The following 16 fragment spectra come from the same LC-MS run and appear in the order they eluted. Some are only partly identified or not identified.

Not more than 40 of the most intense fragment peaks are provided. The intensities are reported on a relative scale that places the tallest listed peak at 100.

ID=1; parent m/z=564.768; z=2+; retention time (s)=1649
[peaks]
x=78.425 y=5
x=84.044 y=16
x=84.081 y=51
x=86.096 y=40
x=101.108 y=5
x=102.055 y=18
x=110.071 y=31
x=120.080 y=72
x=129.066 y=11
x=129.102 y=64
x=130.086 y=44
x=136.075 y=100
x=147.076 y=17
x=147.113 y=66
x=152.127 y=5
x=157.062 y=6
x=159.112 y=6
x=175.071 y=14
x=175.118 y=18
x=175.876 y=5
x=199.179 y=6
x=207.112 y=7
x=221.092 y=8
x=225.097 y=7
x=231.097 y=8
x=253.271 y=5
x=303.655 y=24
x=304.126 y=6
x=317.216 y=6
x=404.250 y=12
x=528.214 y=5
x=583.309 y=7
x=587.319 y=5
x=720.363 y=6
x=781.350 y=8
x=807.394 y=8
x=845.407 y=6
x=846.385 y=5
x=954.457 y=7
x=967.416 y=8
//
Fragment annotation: y1 (147.113), y3 (317.216), y4 (404.250), y6 (720.363), y7 (807.394), y8 (954.457), b2 (175.071), y1-H2O (129.102), y1-NH3 (130.086), b2-H2O (157.062), b3-H2O (304.126), a2 (147.076), K-NH3 immonium (84.081), L/I immonium (86.096), K immonium (101.108), H immonium (110.071), F immonium (120.080), Y immonium (136.075)
Putative peptide: SSFSH[Oxidation]YSGLK (prob. 40%)

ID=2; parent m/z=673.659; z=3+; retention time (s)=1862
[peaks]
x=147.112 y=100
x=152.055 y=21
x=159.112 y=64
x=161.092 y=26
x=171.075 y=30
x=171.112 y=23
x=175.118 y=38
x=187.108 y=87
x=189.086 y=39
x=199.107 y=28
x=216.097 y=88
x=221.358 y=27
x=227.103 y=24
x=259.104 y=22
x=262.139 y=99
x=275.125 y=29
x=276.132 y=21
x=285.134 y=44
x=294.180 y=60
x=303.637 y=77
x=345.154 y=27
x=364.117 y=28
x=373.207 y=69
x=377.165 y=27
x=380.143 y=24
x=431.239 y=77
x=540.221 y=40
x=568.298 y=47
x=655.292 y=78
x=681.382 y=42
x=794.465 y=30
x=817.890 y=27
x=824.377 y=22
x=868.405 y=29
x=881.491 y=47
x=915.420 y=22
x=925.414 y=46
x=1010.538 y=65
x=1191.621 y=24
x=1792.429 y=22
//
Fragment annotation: y1 (147.112), y2 (262.139), y3 (377.165), y3++ (189.086), y4 (540.221), y7 (824.377), y8 (925.414), y14++ (817.890), y15++ (868.405), b2 (187.108), a2 (159.112)
Putative peptide: VSPTGEK[Carboxymethyl]VTHTGQVYDDK (prob. 65%)

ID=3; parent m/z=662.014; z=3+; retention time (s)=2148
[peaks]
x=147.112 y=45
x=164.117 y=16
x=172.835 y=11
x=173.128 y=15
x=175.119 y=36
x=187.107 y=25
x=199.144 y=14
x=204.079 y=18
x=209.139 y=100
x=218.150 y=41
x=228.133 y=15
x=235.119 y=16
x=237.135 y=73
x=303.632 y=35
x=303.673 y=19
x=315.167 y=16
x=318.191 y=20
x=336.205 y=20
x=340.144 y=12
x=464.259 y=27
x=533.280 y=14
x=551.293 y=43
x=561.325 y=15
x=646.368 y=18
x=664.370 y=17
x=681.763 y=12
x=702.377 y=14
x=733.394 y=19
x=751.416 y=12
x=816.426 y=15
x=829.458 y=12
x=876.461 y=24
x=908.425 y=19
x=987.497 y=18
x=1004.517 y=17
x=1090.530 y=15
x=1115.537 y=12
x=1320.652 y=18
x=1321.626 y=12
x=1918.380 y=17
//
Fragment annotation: y1 (147.112), y2 (218.150), y5 (561.325), y7 (876.461), y8 (1004.517), y11 (1320.652), b2 (237.135), b3 (336.205), b4 (464.259), b5 (551.293), b6 (664.370), b7 (751.416), y8-NH3 (987.497), y9-NH3 (1115.537), y14-NH3++ (816.426), b3-H2O (318.191), b5-H2O (533.280), b6-H2O (646.368), b7-H2O (733.394), a2 (209.139), internal VV (199.144), internal VQ (228.133), internal VQS (315.167)
Putative peptide: HVVQSISTQQEK[Carboxymethyl]ETIAK (prob. 75%)

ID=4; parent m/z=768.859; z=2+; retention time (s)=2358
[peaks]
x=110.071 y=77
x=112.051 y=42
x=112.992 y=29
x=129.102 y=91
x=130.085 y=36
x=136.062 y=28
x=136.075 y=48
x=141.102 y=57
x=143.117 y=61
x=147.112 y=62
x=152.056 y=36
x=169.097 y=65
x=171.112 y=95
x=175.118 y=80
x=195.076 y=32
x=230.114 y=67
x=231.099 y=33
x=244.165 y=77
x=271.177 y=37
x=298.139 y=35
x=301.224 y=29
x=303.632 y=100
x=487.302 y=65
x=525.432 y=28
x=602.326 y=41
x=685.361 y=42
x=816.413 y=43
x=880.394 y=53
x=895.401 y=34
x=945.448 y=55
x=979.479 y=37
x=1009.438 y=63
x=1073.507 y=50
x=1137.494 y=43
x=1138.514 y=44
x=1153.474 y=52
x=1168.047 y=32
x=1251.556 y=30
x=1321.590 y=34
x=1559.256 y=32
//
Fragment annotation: y1 (175.118), y4 (487.302), y5 (602.326), y7 (880.394), y8 (1009.438), y9 (1137.494), b2 (171.112), y2-NH3 (271.177), y6-CH4SO (685.361), a2 (143.117), a3 (244.165)
Putative peptide: VATQQEMM[Oxidation]DAQLR (prob. 50%); VATQQEM[Oxidation]MDAQLR (prob. 45%)
The site of the modification is ambiguous.

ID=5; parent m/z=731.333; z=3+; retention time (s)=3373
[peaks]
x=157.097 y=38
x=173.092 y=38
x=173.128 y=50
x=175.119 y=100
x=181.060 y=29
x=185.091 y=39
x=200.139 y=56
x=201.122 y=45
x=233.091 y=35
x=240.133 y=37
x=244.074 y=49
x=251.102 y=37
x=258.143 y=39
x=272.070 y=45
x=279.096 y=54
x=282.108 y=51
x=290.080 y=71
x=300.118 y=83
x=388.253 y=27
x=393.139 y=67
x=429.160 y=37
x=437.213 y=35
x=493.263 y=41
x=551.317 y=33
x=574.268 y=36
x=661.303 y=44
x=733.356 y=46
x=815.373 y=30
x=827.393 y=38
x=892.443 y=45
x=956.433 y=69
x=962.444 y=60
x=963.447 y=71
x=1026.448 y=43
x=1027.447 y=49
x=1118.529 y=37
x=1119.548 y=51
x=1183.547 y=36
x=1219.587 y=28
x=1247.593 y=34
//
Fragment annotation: y3 (388.253), y4 (551.317), y6 (827.393), y7 (956.433), y9 (1183.547), y2-NH3 (258.143)
Putative peptide: SSN[Deamidated]RERYDNLEM[Oxidation]EYLQK (prob. 40%); SSNRERYDN[Deamidated]LEM[Oxidation]EYLQK (prob. 30%)

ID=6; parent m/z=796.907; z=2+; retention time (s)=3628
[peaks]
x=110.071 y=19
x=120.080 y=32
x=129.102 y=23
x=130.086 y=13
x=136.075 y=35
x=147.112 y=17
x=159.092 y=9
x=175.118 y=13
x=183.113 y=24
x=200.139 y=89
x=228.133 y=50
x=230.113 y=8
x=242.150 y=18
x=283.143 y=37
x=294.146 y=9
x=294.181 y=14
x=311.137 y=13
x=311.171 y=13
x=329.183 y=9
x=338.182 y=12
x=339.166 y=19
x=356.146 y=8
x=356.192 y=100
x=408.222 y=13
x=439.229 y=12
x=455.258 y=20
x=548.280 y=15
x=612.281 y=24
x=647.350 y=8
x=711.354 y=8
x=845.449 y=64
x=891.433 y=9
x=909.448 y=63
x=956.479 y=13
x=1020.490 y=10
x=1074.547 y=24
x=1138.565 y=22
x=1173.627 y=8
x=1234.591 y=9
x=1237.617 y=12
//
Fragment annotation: y1 (147.112), y2 (294.181), y3 (408.222), y5 (612.281), y6 (711.354), y8 (909.448), y10 (1138.565), y11 (1237.617), b2 (228.133), b3 (356.192), b4 (455.258), y1-H2O (129.102), y1-NH3 (130.086), y5-CH4SO (548.280), y6-CH4SO (647.350), y8-CH4SO (845.449), y8-H2O (891.433), y9-NH3 (1020.490), y11-CH4SO (1173.627), b3-H2O (338.182), b3-NH3 (339.166), a2 (200.139), internal TQ (230.113), internal LQ (242.150), internal QVT-H2O (311.171), internal QVT (329.183), F immonium (120.080)
Putative peptide: NLQVTQPTVGM[Oxidation]NFK (prob. 99%)
Calculated mass: 1591.8028 Da; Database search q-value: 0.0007; Peptide ends: one end was not made by the enzyme; Stretches of unproven order: N1-L2, T5-Q6, P7-T8, G10-M11

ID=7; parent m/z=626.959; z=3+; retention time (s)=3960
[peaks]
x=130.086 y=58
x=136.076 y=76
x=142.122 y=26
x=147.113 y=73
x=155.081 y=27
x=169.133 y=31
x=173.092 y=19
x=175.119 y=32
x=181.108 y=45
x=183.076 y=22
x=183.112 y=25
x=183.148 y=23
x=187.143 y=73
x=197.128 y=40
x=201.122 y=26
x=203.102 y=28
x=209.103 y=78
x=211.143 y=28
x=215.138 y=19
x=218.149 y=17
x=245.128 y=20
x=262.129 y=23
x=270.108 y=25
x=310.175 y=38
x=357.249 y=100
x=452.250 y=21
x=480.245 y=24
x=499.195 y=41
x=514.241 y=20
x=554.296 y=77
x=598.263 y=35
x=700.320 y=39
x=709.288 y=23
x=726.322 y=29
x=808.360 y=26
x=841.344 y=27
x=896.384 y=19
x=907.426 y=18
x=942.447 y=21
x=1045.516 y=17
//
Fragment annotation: nothing assigned
Putative peptide: unknown

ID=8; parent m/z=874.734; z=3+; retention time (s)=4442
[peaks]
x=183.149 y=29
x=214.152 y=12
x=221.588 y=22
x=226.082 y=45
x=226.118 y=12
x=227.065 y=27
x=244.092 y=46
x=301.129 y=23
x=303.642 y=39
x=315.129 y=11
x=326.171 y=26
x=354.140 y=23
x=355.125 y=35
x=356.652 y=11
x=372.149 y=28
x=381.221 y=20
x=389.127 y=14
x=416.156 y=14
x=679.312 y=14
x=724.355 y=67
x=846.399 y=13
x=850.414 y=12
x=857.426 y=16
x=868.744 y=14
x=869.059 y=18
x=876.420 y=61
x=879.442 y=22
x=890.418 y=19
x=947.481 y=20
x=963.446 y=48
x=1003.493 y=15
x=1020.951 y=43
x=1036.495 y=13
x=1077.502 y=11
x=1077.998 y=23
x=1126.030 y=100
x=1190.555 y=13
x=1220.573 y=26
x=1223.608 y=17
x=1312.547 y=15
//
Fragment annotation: y8 (1036.495), y10 (1220.573), y12++ (724.355), y14++ (846.399), y16++ (963.446), y17++ (1020.951), y18++ (1077.502), y19++ (1126.030), b2 (244.092), b3 (372.149), b2-H2O (226.082), b2-NH3 (227.065), b3-H2O (354.140), b3-NH3 (355.125), b6-H2O (679.312), prec-H2O+++ (868.744), prec-NH3+++ (869.059), internal QP (226.118), internal PID (326.171), y18++ iso1 (1077.998)
Putative peptide: QDQPIDFSEDARPSPC[Carbamidomethyl]YQLAQ[Deamidated]R (prob. 45%); QDQPIDFSEDARPSPC[Carbamidomethyl]YQ[Deamidated]LAQR (prob. 40%)
The site of the modification is ambiguous.

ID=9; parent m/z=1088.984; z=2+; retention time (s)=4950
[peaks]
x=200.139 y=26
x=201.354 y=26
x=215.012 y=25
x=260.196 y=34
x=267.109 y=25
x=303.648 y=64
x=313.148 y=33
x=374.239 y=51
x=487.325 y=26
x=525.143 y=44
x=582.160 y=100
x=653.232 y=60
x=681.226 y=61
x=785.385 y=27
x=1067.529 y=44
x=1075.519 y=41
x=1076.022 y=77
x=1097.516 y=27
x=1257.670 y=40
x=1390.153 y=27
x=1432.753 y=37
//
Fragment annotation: y2 (260.196), y3 (374.239), y4 (487.325), b4 (525.143), b5 (582.160), b6 (681.226), a6 (653.232)
Putative peptide: C[Pyro-carbamidomethyl]EHDGVM[Oxidation]TGANGEVSFINIK (prob. 35%)

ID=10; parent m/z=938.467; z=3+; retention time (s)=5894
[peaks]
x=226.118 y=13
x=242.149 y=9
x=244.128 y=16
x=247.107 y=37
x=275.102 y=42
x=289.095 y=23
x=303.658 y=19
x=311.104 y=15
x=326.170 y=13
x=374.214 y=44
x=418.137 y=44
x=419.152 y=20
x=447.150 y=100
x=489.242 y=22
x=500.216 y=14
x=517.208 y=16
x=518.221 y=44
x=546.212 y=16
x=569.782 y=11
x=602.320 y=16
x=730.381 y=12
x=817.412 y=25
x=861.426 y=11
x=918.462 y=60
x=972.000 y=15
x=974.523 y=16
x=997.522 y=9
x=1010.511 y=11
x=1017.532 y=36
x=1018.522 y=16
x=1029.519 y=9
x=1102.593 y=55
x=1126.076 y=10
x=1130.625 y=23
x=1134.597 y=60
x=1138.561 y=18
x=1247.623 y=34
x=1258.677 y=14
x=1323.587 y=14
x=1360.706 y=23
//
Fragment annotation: nothing assigned
Putative peptide: none found

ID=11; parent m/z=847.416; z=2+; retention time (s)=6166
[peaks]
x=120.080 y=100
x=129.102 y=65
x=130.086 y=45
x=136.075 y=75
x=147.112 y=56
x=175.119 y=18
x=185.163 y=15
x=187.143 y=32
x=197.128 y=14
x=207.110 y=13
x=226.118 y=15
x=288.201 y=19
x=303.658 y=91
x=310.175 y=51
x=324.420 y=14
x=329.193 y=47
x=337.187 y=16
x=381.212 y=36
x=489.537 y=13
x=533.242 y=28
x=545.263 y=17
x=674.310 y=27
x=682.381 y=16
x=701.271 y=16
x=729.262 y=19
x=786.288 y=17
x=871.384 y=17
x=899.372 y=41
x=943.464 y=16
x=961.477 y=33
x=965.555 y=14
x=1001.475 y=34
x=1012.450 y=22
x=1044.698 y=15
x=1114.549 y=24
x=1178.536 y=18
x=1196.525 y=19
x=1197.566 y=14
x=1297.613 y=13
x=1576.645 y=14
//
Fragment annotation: y1 (147.112), y2 (310.175), y3 (381.212), y6 (682.381), y9 (965.555), b6 (729.262), b7 (786.288), b8 (899.372), b9 (1012.450), y1-H2O (129.102), y1-NH3 (130.086), b11-H2O (1196.525), a6 (701.271), F immonium (120.080), Y immonium (136.075)
Putative peptide: C[Pyro-carbamidomethyl]VFSDHGLLTTVAYK (prob. 65%)

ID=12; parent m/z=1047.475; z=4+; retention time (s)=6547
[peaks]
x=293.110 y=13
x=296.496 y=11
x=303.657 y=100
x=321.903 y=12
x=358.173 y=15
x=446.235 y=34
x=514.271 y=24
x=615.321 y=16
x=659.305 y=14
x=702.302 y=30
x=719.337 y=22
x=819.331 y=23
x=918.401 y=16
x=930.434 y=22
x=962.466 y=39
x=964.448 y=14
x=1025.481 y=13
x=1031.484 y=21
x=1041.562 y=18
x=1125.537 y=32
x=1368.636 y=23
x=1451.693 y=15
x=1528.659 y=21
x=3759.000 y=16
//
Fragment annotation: y8 (962.466), y9 (1125.537), y11 (1368.636), y12 (1528.659), b6 (719.337), b6-NH3 (702.302), internal ASAQ (358.173)
Putative peptide: QFSENIYEAFLVGKPSDC[Carbamidomethyl]TLASAQC[Carbamidomethyl]NEYSEEEELVK picked at isotope +2 (prob. 50%)

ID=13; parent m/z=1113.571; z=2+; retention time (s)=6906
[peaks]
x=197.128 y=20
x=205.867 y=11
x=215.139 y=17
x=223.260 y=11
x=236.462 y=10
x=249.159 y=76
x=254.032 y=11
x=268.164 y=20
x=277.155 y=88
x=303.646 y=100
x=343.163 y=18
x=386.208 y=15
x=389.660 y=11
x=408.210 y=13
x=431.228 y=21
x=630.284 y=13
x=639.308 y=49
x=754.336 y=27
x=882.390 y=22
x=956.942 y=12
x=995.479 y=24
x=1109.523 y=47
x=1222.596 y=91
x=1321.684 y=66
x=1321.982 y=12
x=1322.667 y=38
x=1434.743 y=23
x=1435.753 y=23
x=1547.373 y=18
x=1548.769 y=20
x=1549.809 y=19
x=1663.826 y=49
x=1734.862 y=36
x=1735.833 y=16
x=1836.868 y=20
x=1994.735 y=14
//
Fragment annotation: y5 (639.308), y6 (754.336), y7 (882.390), y8 (995.479), y9 (1109.523), y10 (1222.596), y11 (1321.684), y12 (1434.743), y14 (1663.826), y15 (1734.862), b2 (277.155), a2 (249.159), internal LT-H2O (197.128), internal LT (215.139), internal DNL (343.163), y12 iso1 (1435.753)
Putative peptide: IYLTADNLVLNLQDESFTR picked at isotope +1 (prob. 85%)
Calculated mass: 2224.1376 Da; Stretches of unproven order: I1-Y2, L3-T4, D6-N7, E15-R19

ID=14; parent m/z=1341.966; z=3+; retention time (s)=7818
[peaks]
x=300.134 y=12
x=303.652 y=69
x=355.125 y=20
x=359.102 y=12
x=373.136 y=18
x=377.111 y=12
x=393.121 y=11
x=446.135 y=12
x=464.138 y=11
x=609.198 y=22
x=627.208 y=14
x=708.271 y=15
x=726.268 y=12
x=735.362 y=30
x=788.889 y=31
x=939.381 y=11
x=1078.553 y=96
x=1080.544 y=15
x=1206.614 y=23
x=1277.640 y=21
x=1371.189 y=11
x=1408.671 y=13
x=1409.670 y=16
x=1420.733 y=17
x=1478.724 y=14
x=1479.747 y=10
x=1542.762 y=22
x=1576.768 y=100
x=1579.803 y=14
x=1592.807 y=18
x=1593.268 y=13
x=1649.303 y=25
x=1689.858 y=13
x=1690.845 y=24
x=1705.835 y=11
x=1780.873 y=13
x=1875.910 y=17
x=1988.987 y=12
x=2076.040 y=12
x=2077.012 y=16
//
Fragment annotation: y6 (735.362), y9 (1078.553), y10 (1206.614), y11 (1277.640), y12 (1408.671), y13 (1479.747), y14 (1576.768), y14++ (788.889), y15 (1689.858), y17 (1875.910), y18 (1988.987), y19 (2076.040), y26++ (1371.189), y27++ (1420.733), y29++ (1542.762), y31++ (1649.303), b3 (377.111), b4 (464.138), b5 (627.208), b6 (726.268), b8 (939.381), b3-H2O (359.102), b4-H2O (446.135), b5-H2O (609.198), b6-H2O (708.271), internal PAM (300.134), y12 iso1 (1409.670)
Putative peptide: DTC[Carbamidomethyl]SYVNVEDVSGAISHLSLGEIPAMAQPFVSSEERK picked at isotope +1 (prob. 90%); DTC[Carbamidomethyl]SYVN[Deamidated]VEDVSGAISHLSLGEIPAMAQPFVSSEERK (prob. 5%)
The extra dalton could be deamidation or an isotope peak.
Calculated mass: 4021.9037 Da; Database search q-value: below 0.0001; Stretches of unproven order: D1-C3, N7-V8, E9-D10, S12-L18, G21-E22, P29-V31, S32-K37

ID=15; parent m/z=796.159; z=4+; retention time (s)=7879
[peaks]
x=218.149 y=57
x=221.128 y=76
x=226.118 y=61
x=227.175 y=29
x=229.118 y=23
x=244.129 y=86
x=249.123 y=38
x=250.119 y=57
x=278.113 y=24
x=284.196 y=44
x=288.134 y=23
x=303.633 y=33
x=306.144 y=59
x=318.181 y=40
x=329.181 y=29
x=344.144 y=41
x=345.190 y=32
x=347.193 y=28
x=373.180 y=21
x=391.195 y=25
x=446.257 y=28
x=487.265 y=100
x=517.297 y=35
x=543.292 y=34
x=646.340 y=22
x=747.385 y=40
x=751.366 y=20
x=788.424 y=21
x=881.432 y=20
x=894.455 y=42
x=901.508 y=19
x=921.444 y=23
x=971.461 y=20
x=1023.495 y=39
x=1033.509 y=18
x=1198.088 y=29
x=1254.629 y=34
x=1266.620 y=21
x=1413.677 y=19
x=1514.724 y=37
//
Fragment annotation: y2 (218.149), y3 (347.193), y4 (446.257), y5 (517.297), y6 (646.340), y7 (747.385), y8 (894.455), y9 (1023.495), y11 (1266.620), y12 (1413.677), y13 (1514.724), y21++ (1198.088), y22++ (1254.629), b3 (244.129), b4 (391.195), y3-H2O (329.181), b3-H2O (226.118), b4-H2O (373.180), b6-H2O (543.292), internal TF-CO (221.128), internal LI (227.175), internal LD (229.118), internal TF (249.123), internal GLI (284.196), internal TFG-H2O (288.134), internal TFG (306.144), internal FGL (318.181), internal LDD (344.144)
Putative peptide: AATFGLILDDVSLTHLTFGK[Carboxymethyl]EFTEAVEAK (prob. 75%)

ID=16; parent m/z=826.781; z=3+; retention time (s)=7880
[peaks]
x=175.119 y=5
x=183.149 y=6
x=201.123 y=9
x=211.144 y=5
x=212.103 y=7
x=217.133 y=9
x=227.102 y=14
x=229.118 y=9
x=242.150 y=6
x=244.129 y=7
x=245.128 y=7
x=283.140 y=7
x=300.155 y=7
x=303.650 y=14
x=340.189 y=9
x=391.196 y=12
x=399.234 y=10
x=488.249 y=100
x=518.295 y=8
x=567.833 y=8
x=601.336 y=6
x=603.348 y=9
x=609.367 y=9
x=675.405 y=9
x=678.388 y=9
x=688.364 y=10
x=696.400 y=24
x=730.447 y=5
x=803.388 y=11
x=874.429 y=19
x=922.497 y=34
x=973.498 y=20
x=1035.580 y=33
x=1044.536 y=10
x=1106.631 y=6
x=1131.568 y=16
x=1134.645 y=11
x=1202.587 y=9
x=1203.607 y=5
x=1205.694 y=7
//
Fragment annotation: y2 (244.129), y3 (391.196), y4 (488.249), y5 (601.336), y6 (688.364), y7 (803.388), y8 (874.429), y9 (973.498), y10 (1044.536), y11 (1131.568), b3 (399.234), b5 (609.367), b6 (696.400), b8 (922.497), b9 (1035.580), b9++ (518.295), b10 (1134.645), b10++ (567.833), b11 (1205.694), b11++ (603.348), y2-NH3 (227.102), b6-H2O (678.388), b6-NH3++ (340.189), internal PL-CO (183.149), internal LS (201.123), internal PL (211.144), internal PF-CO (217.133), internal VAA (242.150), internal PF (245.128)
Putative peptide: RIEPLSPELVAAASAVADSLPFD[Dehydrated]K (prob. 90%)
Calculated mass: 2477.3166 Da; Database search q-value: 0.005; Stretches of unproven order: R1-E3, P4-L5, P7-E8, D23-K24

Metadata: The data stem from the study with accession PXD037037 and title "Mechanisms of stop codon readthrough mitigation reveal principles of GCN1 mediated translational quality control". Organisms in this study: Caenorhabditis elegans and Homo sapiens. Protein cleavage by trypsin. Instrument used: Q Exactive HF. Fragmentation used: HCD.